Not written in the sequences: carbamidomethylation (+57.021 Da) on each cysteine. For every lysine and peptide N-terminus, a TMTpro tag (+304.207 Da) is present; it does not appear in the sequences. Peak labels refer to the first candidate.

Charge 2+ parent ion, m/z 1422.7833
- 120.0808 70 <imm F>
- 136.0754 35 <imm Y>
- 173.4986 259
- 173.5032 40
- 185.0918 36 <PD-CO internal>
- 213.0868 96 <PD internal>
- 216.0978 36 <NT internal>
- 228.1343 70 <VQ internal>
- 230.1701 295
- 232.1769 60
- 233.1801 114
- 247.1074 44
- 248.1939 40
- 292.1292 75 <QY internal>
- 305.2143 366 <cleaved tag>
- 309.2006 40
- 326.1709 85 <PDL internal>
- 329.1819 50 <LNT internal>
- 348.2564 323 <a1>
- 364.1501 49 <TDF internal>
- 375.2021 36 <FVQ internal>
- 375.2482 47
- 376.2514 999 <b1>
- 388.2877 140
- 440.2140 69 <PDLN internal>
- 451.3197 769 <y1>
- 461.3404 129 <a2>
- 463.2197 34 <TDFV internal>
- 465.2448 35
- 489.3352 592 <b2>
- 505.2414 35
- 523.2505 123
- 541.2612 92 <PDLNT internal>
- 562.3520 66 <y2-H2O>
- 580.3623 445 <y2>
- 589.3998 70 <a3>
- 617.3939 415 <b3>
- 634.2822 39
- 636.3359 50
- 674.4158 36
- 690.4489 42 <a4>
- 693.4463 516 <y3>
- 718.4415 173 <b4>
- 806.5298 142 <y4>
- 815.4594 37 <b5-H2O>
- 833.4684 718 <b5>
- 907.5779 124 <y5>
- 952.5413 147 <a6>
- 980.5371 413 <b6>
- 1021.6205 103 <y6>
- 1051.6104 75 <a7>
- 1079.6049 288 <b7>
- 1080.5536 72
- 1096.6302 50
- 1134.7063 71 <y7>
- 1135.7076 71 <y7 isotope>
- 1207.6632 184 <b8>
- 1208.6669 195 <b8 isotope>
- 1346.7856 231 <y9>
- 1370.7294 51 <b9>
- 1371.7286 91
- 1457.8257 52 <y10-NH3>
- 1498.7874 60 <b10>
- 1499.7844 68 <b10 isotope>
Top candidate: AIQTDFVQYQPDLNTILEK (confidence 99%)
PTMs: only the fixed ones
Theoretical neutral mass: 2843.5566 Da
Precursor mass error: -1.6 ppm
Bond coverage: 17 of 18
From protein: Syntaphilin (Snph, B5DF41)
Protein's organism: Rattus norvegicus
Measured neutral mass: 2843.552 Da

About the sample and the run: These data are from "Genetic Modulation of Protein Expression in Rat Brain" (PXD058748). Organism(s): Rattus norvegicus. Sample details: material: whole brain. The proteins were cleaved with trypsin. MS/MS on Orbitrap Fusion, fragmentation by HCD.